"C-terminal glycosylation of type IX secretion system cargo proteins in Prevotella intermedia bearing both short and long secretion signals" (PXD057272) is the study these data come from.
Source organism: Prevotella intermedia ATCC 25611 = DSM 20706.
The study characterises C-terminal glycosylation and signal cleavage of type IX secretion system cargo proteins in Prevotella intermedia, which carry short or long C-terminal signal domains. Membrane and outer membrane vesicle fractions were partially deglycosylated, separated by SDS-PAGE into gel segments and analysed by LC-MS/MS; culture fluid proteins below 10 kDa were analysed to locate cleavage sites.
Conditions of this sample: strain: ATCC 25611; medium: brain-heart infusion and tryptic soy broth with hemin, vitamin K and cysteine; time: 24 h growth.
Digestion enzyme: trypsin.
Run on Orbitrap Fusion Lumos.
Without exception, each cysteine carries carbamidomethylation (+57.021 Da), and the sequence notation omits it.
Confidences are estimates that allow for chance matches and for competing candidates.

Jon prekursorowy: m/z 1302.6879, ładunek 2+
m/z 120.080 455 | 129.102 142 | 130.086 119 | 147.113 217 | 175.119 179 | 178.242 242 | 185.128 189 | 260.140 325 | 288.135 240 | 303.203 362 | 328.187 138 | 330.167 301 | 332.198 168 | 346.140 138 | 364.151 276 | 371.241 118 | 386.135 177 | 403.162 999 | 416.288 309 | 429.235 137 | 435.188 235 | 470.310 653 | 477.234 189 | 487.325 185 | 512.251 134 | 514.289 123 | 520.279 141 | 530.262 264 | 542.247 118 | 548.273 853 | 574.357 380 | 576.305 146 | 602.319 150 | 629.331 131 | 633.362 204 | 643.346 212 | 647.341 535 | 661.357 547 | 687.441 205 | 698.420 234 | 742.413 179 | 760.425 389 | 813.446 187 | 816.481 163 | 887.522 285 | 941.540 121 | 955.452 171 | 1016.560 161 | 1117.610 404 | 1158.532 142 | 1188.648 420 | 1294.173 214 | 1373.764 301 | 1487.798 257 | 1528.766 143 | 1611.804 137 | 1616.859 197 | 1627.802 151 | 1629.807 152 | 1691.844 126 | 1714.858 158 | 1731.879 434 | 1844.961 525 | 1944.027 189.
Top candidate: IAFTDLVIDENGKATEAEISALGVK
Est. probability: 0.99
PTMs: none
Monoisotopic mass: 2603.3694 Da
Intensity explained: 63%
Measured neutral mass: 2603.361 Da
Order not shown by the fragments: I1-A2, T4-D5, E10-N11, G12-K13, G23-V24
Explained peaks:
147.113: y1
303.203: y3
416.288: y4
487.325: y5
574.357: y6
687.441: y7
816.481: y8
887.522: y9
1016.560: y10
1117.610: y11
1188.648: y12
1373.764: y14
1616.859: y16
1731.879: y17
1844.961: y18
1944.027: y19
185.128: b2
332.198: b3
548.273: b5
661.357: b6
760.425: b7
129.102: y1-H2O
130.086: y1-NH3
1714.858: y17-NH3
530.262: b5-H2O
643.346: b6-H2O
742.413: b7-H2O
520.279: a5
633.362: a6
1294.173: parent-NH3++
328.187: int DLV
330.167: int TDL
346.140: int FTD-H2O
364.151: int FTD
429.235: int TDLV
435.188: int AFTD
477.234: int FTDL
120.080: F immonium